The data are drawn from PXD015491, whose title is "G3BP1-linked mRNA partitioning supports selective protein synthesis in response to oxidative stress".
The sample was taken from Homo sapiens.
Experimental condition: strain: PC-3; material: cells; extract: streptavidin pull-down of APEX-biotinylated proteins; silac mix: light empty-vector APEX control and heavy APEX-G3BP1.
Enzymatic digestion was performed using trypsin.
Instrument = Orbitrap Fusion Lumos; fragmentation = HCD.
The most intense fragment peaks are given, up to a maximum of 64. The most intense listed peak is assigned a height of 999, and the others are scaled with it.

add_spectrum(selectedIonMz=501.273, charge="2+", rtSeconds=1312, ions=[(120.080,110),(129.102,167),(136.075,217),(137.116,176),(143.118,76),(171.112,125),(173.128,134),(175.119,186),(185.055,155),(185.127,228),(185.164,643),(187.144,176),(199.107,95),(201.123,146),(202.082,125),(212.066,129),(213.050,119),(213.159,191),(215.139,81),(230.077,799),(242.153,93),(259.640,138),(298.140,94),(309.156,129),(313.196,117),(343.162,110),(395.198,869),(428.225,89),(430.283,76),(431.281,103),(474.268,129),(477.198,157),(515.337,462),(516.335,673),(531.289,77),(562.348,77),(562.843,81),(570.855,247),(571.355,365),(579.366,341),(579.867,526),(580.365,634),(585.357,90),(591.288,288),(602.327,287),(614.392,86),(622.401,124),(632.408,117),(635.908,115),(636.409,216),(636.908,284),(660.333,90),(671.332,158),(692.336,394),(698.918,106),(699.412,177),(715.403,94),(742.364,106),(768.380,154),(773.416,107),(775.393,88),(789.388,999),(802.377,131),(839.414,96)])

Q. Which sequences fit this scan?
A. VLPTYDASK[Label:13C(6)15N(2)] (99%)

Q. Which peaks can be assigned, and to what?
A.
136.075,imm Y
137.116,y(1)-H2O
185.164,a(2)
213.159,b(2)
313.196,y(3)
395.198,y(7)²⁺
428.225,y(4)
477.198,PTYD internal
591.288,y(5)
692.336,y(6)
789.388,y(7)